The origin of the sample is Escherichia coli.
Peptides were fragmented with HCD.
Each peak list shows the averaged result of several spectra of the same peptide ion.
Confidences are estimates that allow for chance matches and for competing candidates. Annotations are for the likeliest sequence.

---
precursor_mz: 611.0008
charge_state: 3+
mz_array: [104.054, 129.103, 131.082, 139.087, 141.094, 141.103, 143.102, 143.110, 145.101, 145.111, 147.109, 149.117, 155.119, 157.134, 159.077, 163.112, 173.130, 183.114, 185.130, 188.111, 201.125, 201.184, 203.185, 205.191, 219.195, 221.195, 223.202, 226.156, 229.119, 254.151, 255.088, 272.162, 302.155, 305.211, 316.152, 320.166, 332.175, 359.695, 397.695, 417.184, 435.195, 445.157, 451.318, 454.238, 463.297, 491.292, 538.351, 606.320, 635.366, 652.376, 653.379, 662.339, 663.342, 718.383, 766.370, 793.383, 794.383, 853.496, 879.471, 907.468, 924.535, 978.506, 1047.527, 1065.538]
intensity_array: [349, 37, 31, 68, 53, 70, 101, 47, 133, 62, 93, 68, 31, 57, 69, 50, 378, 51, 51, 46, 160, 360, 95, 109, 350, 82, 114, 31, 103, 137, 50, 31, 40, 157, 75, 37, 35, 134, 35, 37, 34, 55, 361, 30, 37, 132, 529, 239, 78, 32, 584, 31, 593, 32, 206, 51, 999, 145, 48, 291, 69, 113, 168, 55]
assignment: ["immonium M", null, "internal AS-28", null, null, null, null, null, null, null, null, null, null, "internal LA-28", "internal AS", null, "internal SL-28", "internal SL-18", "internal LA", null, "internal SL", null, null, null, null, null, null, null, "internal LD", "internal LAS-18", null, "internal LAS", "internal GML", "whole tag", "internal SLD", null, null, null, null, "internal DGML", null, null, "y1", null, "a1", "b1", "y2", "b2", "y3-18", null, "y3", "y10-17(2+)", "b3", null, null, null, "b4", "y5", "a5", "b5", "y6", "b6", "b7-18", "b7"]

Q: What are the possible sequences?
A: [iTRAQ8plex]-WDGMLASLDSK[iTRAQ8plex]
Estimated confidence: very strong, 99%

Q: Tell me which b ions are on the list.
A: b1, b2, b3, b4, b5, b6 and b7.